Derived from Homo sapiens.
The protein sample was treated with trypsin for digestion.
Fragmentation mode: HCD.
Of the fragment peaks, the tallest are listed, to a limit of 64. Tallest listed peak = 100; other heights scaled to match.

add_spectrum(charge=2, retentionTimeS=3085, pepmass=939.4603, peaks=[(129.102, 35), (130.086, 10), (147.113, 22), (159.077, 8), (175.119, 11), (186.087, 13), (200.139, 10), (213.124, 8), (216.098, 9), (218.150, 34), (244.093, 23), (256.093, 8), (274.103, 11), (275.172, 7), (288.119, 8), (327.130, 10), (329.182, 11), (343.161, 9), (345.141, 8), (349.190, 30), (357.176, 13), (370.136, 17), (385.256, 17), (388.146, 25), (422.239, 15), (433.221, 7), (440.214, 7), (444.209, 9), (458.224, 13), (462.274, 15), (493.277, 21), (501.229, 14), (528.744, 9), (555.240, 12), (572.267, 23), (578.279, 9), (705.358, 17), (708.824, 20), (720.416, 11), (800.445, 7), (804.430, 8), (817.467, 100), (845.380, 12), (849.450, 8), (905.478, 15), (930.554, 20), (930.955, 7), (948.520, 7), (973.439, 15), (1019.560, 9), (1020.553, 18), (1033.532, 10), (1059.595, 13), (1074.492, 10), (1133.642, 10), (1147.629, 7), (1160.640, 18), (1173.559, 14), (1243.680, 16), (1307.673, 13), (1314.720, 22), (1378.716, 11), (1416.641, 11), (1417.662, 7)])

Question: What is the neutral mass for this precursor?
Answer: Using (m/z − 1.00728) × 2, the mass is 1876.906 Da.

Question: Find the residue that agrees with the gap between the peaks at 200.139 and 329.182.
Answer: Gap 129.043: glutamate (E), residue mass 129.043.

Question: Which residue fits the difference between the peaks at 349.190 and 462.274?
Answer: It works out to 113.084, which fits leucine or isoleucine (L/I) (residue mass 113.084).

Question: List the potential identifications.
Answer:
#1 KAEENC[+57.0215]LQTVNELMAK (near certain)

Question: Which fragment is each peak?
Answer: y1 147.113 | y2 218.150 | y3 349.190 | y4 462.274 | y6 705.358 | y7 804.430 | y8 905.478 | y9 1033.532 | b2 200.139 | b3 329.182 | b4 458.224 | b5 572.267 | b7 845.380 | b8 973.439 | b9 1074.492 | b10 1173.559 | b12 1416.641 | b12^2 708.824 | y1-H2O 129.102 | y1-NH3 130.086 | b4-H2O 440.214 | b5-NH3 555.240 | b9-H2O^2 528.744 | b10-H2O^2 578.279 | VNE internal 343.161 | NEL internal 357.176 | TVNE internal 444.209

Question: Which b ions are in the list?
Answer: b2, b3, b4, b5, b7, b8, b9, b10 and b12.